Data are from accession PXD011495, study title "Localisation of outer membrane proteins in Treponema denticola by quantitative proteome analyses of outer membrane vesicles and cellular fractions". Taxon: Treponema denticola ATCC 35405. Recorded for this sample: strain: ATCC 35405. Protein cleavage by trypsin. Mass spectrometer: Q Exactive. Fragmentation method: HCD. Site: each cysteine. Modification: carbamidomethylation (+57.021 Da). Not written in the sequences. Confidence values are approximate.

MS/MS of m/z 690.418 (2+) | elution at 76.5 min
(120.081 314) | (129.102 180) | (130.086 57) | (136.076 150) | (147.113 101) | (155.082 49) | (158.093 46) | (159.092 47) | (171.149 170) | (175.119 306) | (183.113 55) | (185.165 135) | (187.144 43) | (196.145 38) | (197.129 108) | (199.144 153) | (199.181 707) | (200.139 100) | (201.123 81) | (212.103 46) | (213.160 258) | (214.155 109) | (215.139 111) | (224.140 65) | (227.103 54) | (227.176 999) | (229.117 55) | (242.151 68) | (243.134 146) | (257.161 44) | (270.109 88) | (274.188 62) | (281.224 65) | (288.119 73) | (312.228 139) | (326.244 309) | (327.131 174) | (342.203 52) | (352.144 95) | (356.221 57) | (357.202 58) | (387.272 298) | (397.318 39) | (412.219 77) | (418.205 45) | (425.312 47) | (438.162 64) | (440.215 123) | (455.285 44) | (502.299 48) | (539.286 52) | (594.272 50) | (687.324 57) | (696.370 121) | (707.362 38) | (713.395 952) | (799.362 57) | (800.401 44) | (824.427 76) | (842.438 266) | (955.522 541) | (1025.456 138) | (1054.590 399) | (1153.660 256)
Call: ILVVLEPNDIVR (prob. 99%)
PTMs: none; Intensity explained: 75%; Cleavages seen: 9 of 11; From protein: DNA gyrase subunit B (gyrB, O87545); Protein's organism: Treponema denticola; Residues whose order the peaks leave open: P7-N8
Peak assignments: y1 (175.119), y2 (274.188), y3 (387.272), y4 (502.299), y6 (713.395), y6 2+ (357.202), y7 (842.438), y8 (955.522), y9 (1054.590), y10 (1153.660), b2 (227.176), b3 (326.244), b4 (425.312), y1-NH3 (158.093), y2-NH3 (257.161), y6-NH3 (696.370), y7-H2O (824.427), a2 (199.181), a4 (397.318), int VV-CO (171.149), int LV-CO (185.165), int VV (199.144), int DI-CO (201.123), int PN (212.103), int LV (213.160), int LE-CO (215.139), int EP (227.103), int DI (229.117), int LE (243.134), int LVV (312.228), int PND (327.131), int VLE (342.203), int PNDI (440.215), int PNDIV (539.286)